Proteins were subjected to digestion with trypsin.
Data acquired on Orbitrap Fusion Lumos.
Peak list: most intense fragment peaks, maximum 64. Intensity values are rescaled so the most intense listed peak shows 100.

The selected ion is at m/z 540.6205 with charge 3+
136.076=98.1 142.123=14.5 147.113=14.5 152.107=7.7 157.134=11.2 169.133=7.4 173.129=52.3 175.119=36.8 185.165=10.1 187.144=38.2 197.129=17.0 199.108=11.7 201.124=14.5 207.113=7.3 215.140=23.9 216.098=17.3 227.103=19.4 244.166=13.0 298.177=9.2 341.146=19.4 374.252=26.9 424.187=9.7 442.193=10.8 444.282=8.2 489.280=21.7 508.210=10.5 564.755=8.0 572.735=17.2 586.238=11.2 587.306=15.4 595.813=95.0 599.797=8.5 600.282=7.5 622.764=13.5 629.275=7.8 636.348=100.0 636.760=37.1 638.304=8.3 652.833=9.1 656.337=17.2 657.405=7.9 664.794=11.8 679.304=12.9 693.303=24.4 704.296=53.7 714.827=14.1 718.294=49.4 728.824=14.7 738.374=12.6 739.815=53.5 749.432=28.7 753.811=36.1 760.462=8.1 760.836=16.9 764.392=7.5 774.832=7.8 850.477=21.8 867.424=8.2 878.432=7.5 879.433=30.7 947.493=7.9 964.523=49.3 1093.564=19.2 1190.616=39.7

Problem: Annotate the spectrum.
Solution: 175.12: y1 | 187.14: a2 | 197.13: b2-H2O | 199.11: PE-CO internal | 215.14: b2 | 216.10: TN internal | 227.10: PE internal | 298.18: b3-H2O | 341.15: NPE internal | 374.25: y3 | 442.19: TNPE internal | 489.28: y4 | 595.81: y10++ | 636.35: y5 | 652.83: y11++ | 749.43: y6 | 850.48: y7 | 947.49: y8-NH3 | 964.52: y8 | 1093.56: y9 | 1190.62: y10

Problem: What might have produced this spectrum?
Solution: LTTNPENTIFDAKR
ID confidence: 99%
Lower-ranked matches: none

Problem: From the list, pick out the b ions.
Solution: b2.

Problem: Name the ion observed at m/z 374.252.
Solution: Ion: y3. m/z: 374.252. Corresponds to the last 3 residues (AKR), charge 1+.

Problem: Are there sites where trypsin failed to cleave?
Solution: It contains 1, located after K13.